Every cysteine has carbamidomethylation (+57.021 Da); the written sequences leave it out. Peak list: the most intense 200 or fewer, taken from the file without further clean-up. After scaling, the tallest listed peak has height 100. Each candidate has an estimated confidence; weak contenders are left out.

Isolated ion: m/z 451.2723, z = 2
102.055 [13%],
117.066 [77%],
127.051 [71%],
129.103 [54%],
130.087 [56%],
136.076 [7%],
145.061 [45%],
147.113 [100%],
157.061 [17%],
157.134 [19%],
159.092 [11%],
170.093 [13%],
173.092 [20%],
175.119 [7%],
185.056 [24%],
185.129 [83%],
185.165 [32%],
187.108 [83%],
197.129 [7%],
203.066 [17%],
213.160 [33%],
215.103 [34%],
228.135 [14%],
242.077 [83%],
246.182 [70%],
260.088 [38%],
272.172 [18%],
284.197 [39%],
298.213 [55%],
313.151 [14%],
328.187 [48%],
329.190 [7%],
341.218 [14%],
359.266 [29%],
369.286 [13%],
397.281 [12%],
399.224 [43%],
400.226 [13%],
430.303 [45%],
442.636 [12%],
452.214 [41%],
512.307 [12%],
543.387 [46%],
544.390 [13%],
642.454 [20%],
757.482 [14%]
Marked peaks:
a2: 117.066
b2-H2O: 127.051
y1-H2O: 129.103
y1-NH3: 130.087
b2: 145.061
y1: 147.113
internal LA-CO: 157.134
internal SD-H2O: 185.056
internal LA: 185.129
internal VL-CO: 185.165
internal DV-CO: 187.108
internal SD: 203.066
internal VL: 213.160
internal DV: 215.103
b3-H2O: 242.077
y2: 246.182
b3: 260.088
internal VLA: 284.197
internal LAL: 298.213
internal DVL: 328.187
internal DVL isotope: 329.190
y3: 359.266
internal VLAL: 397.281
internal DVLA: 399.224
internal DVLA isotope: 400.226
y4: 430.303
y5: 543.387
y5 isotope: 544.390
y6: 642.454
y7: 757.482
Candidate peptides:
- GSDVLALVK, confident, 99%
Modifications: none
Calculated monoisotopic mass: 900.5280 Da
Backbone bonds with an ion: 7 of 8
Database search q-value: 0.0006

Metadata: Proteolysis: trypsin. Recorded on Q Exactive.